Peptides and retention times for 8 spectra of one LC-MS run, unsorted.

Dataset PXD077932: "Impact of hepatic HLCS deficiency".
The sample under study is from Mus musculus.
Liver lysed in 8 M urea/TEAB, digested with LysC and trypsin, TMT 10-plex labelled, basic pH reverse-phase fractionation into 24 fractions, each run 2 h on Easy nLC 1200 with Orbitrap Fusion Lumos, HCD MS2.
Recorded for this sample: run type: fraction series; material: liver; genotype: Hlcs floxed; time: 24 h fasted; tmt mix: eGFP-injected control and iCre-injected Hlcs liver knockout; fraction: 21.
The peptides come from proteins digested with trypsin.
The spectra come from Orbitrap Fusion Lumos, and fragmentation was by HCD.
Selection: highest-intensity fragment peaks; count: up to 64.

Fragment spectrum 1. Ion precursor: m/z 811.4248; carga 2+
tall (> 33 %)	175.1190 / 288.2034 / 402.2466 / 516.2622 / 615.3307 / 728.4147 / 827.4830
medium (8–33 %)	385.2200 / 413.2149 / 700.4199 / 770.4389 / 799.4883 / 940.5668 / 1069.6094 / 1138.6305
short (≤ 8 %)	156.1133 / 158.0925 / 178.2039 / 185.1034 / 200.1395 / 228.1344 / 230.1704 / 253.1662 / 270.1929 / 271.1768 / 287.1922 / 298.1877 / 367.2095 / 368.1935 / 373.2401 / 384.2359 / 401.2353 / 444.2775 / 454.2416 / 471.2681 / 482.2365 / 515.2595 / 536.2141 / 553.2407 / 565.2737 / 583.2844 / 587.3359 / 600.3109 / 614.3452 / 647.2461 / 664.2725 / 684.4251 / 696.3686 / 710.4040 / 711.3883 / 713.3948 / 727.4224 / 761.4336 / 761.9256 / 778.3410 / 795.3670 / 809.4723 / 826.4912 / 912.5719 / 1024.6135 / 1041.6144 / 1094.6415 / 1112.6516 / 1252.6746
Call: [TMT6plex]-GNDVLVIEC[Trioxidation]NLR
P(correct): 90%
Ions assigned: 158.0925 [y(1)-NH3] | 175.1190 [y(1)] | 200.1395 [int NL-CO] | 228.1344 [int NL] | 230.1704 [intact tag] | 270.1929 [y(2)-H2O] | 271.1768 [y(2)-NH3] | 287.1922 [b(1)] | 288.2034 [y(2)] | 373.2401 [a(2)] | 384.2359 [y(3)-H2O] | 385.2200 [y(3)-NH3] | 401.2353 [b(2)] | 402.2466 [y(3)] | 516.2622 [b(3)] | 536.2141 [y(4)-NH3] | 553.2407 [y(4)] | 587.3359 [a(4)] | 615.3307 [b(4)] | 664.2725 [y(5)-H2O] | 700.4199 [a(5)] | 710.4040 [b(5)-H2O] | 711.3883 [b(5)-NH3] | 728.4147 [b(5)] | 778.3410 [y(6)-NH3] | 795.3670 [y(6)] | 799.4883 [a(6)] | 809.4723 [b(6)-H2O] | 827.4830 [b(6)] | 912.5719 [a(7)] | 940.5668 [b(7)] | 1041.6144 [a(8)] | 1069.6094 [b(8)]
RT: 62.3 min

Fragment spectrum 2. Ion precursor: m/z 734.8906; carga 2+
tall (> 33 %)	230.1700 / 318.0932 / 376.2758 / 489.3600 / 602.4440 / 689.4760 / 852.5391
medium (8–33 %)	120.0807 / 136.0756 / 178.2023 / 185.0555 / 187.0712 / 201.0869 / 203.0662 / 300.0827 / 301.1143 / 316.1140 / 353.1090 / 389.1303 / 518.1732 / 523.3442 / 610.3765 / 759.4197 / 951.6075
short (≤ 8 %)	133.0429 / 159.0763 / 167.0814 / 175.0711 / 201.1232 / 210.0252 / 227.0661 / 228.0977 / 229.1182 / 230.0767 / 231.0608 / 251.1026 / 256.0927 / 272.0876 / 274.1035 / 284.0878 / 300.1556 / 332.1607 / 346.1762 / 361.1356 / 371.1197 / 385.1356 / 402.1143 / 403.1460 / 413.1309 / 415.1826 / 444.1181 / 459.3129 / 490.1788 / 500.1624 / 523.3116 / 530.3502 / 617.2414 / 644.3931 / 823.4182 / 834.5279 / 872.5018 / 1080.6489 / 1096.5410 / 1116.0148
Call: DSDAEVYSIIK[TMT6plex]
P(correct): 99%
Ions assigned: 136.0756 [Imm-Y] | 159.0763 [int DA-CO] | 175.0711 [a(2)] | 185.0555 [b(2)-H2O] | 187.0712 [int DA] | 201.0869 [int AE] | 201.1232 [int SI] | 203.0662 [b(2)] | 229.1182 [int EV] | 230.1700 [intact tag] | 251.1026 [int YS] | 256.0927 [int SDA-H2O] | 274.1035 [int SDA] | 300.0827 [b(3)-H2O] | 300.1556 [int AEV] | 316.1140 [int DAE] | 318.0932 [b(3)] | 361.1356 [a(4)] | 371.1197 [b(4)-H2O] | 376.2758 [y(1)] | 389.1303 [b(4)] | 403.1460 [int SDAE] | 415.1826 [int DAEV] | 489.3600 [y(2)] | 490.1788 [a(5)] | 500.1624 [b(5)-H2O] | 518.1732 [b(5)] | 602.4440 [y(3)] | 617.2414 [b(6)] | 689.4760 [y(4)] | 834.5279 [y(5)-H2O] | 852.5391 [y(5)] | 951.6075 [y(6)] | 1080.6489 [y(7)]
RT: 60.4 min

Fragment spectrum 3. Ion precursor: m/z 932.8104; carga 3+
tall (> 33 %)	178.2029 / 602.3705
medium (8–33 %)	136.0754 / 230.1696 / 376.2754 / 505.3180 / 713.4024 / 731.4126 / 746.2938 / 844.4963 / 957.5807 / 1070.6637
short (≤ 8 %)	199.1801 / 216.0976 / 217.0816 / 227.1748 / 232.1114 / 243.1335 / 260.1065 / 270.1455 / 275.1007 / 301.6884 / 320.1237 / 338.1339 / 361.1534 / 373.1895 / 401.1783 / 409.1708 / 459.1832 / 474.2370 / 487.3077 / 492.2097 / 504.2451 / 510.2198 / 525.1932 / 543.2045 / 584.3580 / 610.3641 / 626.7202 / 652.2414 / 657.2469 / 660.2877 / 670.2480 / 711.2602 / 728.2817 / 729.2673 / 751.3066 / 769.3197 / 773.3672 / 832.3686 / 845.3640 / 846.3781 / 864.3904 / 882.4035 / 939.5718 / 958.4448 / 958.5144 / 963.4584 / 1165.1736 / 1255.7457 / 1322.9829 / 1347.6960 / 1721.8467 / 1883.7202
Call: SSYATC[Carbamidomethyl]VLVSEENTNAIIIEPEK[TMT6plex]
P(correct): 99%
Ions assigned: 136.0754 [Imm-Y] | 199.1801 [int II-CO] | 216.0976 [int NT] | 217.0816 [int SE] | 227.1748 [int II] | 230.1696 [intact tag] | 232.1114 [int C[Carbamidomethyl]V-CO] | 243.1335 [int IE] | 260.1065 [int C[Carbamidomethyl]V] | 301.6884 [y(3)^2] | 320.1237 [b(3)-H2O] | 338.1339 [b(3)] | 361.1534 [int TC[Carbamidomethyl]V] | 373.1895 [int C[Carbamidomethyl]VL] | 376.2754 [y(1)] | 401.1783 [int NTNA] | 409.1708 [b(4)] | 459.1832 [int ENTN] | 474.2370 [int TC[Carbamidomethyl]VL] | 487.3077 [y(2)-H2O] | 492.2097 [b(5)-H2O] | 505.3180 [y(2)] | 510.2198 [b(5)] | 584.3580 [y(3)-H2O] | 602.3705 [y(3)] | 652.2414 [b(6)-H2O] | 670.2480 [b(6)] | 713.4024 [y(4)-H2O] | 731.4126 [y(4)] | 751.3066 [b(7)-H2O] | 769.3197 [b(7)] | 844.4963 [y(5)] | 864.3904 [b(8)-H2O] | 882.4035 [b(8)] | 939.5718 [y(6)-H2O] | 957.5807 [y(6)] | 963.4584 [b(9)-H2O] | 1070.6637 [y(7)] | 1255.7457 [y(9)]
RT: 88.6 min

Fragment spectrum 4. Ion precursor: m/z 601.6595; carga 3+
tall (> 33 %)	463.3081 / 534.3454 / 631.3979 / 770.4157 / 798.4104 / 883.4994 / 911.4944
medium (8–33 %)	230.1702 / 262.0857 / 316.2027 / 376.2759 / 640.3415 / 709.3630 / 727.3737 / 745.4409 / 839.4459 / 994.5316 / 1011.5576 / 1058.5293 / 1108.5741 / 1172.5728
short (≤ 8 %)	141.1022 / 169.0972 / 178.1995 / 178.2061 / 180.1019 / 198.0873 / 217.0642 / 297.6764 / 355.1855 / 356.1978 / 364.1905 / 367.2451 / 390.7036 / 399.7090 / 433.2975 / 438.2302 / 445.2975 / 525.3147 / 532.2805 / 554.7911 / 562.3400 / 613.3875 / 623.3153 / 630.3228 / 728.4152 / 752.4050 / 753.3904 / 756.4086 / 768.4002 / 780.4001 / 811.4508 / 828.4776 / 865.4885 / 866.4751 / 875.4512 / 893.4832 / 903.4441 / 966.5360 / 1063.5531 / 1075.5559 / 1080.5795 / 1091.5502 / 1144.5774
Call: RPISADSAIM[Oxidation]NPASK[TMT6plex]
P(correct): 99%
Ions assigned: 141.1022 [int PA-CO] | 169.0972 [int PA] | 230.1702 [intact tag] | 262.0857 [int M[Oxidation]N] | 316.2027 [y(4)^2] | 355.1855 [b(7)-H2O^2] | 364.1905 [b(7)^2] | 367.2451 [b(3)] | 376.2759 [y(1)] | 390.7036 [b(8)-H2O^2] | 399.7090 [b(8)^2] | 438.2302 [y(6)-NH3^2] | 445.2975 [y(2)-H2O] | 463.3081 [y(2)] | 525.3147 [b(5)] | 534.3454 [y(3)] | 613.3875 [y(4)-H2O] | 623.3153 [b(6)-NH3] | 631.3979 [y(4)] | 640.3415 [b(6)] | 709.3630 [b(7)-H2O] | 727.3737 [b(7)] | 728.4152 [y(5)-NH3] | 745.4409 [y(5)] | 770.4157 [a(8)] | 780.4001 [b(8)-H2O] | 798.4104 [b(8)] | 828.4776 [y(6)-CH4SO] | 875.4512 [y(6)-NH3] | 883.4994 [a(9)] | 893.4832 [b(9)-H2O] | 911.4944 [b(9)] | 994.5316 [b(10)-CH4SO] | 1058.5293 [b(10)] | 1108.5741 [b(11)-CH4SO] | 1144.5774 [a(11)] | 1172.5728 [b(11)]
RT: 34.7 min

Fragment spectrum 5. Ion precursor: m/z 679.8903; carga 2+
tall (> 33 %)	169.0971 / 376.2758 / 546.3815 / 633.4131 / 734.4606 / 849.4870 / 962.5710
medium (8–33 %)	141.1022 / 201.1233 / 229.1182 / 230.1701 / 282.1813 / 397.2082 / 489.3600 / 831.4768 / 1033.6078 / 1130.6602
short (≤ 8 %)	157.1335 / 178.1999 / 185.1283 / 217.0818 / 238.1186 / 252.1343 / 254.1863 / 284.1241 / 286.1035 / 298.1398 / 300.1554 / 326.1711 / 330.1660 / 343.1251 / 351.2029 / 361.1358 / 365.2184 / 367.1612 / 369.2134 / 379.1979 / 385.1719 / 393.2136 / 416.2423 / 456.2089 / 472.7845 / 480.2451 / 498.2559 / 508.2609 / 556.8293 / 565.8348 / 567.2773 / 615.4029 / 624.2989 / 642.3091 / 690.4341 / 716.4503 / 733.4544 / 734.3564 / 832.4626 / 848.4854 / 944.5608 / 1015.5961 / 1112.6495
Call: VEPAIDTSGIK[TMT6plex]
P(correct): 99%
Ions assigned: 141.1022 [int PA-CO] | 157.1335 [int AI-CO] | 169.0971 [int PA] | 185.1283 [int AI] | 201.1233 [a(2)] | 217.0818 [int DT] | 229.1182 [b(2)] | 230.1701 [intact tag] | 282.1813 [int PAI] | 298.1398 [int EPA] | 300.1554 [int AID] | 326.1711 [b(3)] | 330.1660 [int IDT] | 361.1358 [int DTSG] | 369.2134 [a(4)] | 376.2758 [y(1)] | 379.1979 [b(4)-H2O] | 397.2082 [b(4)] | 416.2423 [y(6)-H2O^2] | 472.7845 [y(7)-H2O^2] | 489.3600 [y(2)] | 498.2559 [int PAIDT] | 546.3815 [y(3)] | 556.8293 [y(9)-H2O^2] | 565.8348 [y(9)^2] | 615.4029 [y(4)-H2O] | 633.4131 [y(4)] | 716.4503 [y(5)-H2O] | 734.4606 [y(5)] | 831.4768 [y(6)-H2O] | 832.4626 [y(6)-NH3] | 849.4870 [y(6)] | 944.5608 [y(7)-H2O] | 962.5710 [y(7)] | 1015.5961 [y(8)-H2O] | 1033.6078 [y(8)] | 1112.6495 [y(9)-H2O] | 1130.6602 [y(9)]
RT: 46.5 min

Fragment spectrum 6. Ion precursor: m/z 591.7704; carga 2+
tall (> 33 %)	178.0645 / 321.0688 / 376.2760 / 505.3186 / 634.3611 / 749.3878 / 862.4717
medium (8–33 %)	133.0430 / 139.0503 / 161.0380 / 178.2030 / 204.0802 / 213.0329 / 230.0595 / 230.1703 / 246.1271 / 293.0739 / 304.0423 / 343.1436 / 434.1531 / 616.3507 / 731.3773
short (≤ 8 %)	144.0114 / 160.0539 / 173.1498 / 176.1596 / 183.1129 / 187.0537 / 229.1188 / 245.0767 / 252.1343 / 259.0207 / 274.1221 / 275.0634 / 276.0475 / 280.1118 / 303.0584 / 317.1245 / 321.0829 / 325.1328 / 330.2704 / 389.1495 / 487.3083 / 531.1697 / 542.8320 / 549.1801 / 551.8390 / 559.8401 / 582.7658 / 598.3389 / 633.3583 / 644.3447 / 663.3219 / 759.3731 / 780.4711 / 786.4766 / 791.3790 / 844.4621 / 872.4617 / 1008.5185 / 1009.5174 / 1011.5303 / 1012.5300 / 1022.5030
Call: C[Carbamidomethyl]C[Carbamidomethyl]LDEEK[TMT6plex]
P(correct): 99%
Ions assigned: 133.0430 [a(1)] | 229.1188 [int LD] | 230.1703 [intact tag] | 245.0767 [int DE] | 246.1271 [int C[Carbamidomethyl]L-CO] | 274.1221 [int C[Carbamidomethyl]L] | 293.0739 [a(2)] | 303.0584 [b(2)-H2O] | 321.0688 [b(2)] | 376.2760 [y(1)] | 389.1495 [int C[Carbamidomethyl]LD] | 434.1531 [b(3)] | 487.3083 [y(2)-H2O] | 505.3186 [y(2)] | 531.1697 [b(4)-H2O] | 549.1801 [b(4)] | 582.7658 [prec-H2O^2] | 616.3507 [y(3)-H2O] | 634.3611 [y(3)] | 731.3773 [y(4)-H2O] | 749.3878 [y(4)] | 844.4621 [y(5)-H2O] | 862.4717 [y(5)] | 1022.5030 [y(6)]
RT: 26.3 min

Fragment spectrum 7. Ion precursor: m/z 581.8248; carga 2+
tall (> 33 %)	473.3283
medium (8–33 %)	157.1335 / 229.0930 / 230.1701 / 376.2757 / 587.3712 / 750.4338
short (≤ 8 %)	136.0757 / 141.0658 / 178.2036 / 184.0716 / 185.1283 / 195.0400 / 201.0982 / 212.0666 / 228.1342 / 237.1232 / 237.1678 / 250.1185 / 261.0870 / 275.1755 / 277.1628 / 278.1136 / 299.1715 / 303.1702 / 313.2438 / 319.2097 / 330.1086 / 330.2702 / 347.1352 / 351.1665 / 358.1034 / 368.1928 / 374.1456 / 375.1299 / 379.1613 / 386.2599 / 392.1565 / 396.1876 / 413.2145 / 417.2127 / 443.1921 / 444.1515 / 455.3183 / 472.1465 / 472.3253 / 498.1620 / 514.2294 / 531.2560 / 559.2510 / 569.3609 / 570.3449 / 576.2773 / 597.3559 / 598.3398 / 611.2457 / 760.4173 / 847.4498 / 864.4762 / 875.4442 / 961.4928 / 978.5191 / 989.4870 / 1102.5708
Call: AINNYNPK[TMT6plex]
P(correct): 99%
Ions assigned: 136.0757 [Imm-Y] | 157.1335 [a(2)] | 185.1283 [b(2)] | 201.0982 [int NN-CO] | 228.1342 [int IN] | 229.0930 [int NN] | 230.1701 [intact tag] | 250.1185 [int NY-CO] | 278.1136 [int NY] | 299.1715 [b(3)] | 376.2757 [y(1)] | 392.1565 [int NNY] | 396.1876 [b(4)-NH3] | 413.2145 [b(4)] | 455.3183 [y(2)-H2O] | 473.3283 [y(2)] | 559.2510 [b(5)-NH3] | 569.3609 [y(3)-H2O] | 570.3449 [y(3)-NH3] | 576.2773 [b(5)] | 587.3712 [y(3)] | 750.4338 [y(4)] | 847.4498 [y(5)-NH3] | 864.4762 [y(5)] | 961.4928 [y(6)-NH3] | 978.5191 [y(6)]
RT: 28.2 min

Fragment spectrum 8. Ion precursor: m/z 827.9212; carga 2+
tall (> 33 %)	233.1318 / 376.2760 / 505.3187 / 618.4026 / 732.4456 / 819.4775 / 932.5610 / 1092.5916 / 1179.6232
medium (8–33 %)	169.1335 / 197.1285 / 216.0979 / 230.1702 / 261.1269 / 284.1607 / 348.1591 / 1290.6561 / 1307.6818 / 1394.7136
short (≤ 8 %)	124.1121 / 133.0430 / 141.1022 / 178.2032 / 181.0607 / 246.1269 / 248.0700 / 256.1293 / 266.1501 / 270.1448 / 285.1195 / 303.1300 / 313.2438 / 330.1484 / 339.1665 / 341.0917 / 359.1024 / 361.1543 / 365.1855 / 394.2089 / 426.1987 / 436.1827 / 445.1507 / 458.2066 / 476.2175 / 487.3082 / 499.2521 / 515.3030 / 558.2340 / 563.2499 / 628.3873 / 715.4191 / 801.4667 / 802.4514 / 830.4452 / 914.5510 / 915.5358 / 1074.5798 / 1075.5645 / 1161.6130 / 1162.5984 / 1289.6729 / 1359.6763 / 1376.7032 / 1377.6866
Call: M[Oxidation]ISQSC[Carbamidomethyl]LSNIEK[TMT6plex]
P(correct): 99%
Ions assigned: 133.0430 [Imm-C(cam)] | 197.1285 [b(2)-CH4SO] | 216.0979 [int SQ] | 230.1702 [intact tag] | 233.1318 [a(2)] | 248.0700 [int SC[Carbamidomethyl]] | 261.1269 [b(2)] | 284.1607 [b(3)-CH4SO] | 285.1195 [int SQS-H2O] | 303.1300 [int SQS] | 330.1484 [b(3)-H2O] | 348.1591 [b(3)] | 361.1543 [int SC[Carbamidomethyl]L] | 376.2760 [y(1)] | 458.2066 [b(4)-H2O] | 476.2175 [b(4)] | 487.3082 [y(2)-H2O] | 499.2521 [b(5)-CH4SO] | 505.3187 [y(2)] | 563.2499 [b(5)] | 618.4026 [y(3)] | 715.4191 [y(4)-NH3] | 732.4456 [y(4)] | 801.4667 [y(5)-H2O] | 802.4514 [y(5)-NH3] | 819.4775 [y(5)] | 914.5510 [y(6)-H2O] | 915.5358 [y(6)-NH3] | 932.5610 [y(6)] | 1074.5798 [y(7)-H2O] | 1075.5645 [y(7)-NH3] | 1092.5916 [y(7)] | 1161.6130 [y(8)-H2O] | 1162.5984 [y(8)-NH3] | 1179.6232 [y(8)] | 1289.6729 [y(9)-H2O] | 1290.6561 [y(9)-NH3] | 1307.6818 [y(9)] | 1376.7032 [y(10)-H2O] | 1377.6866 [y(10)-NH3] | 1394.7136 [y(10)]
RT: 46.8 min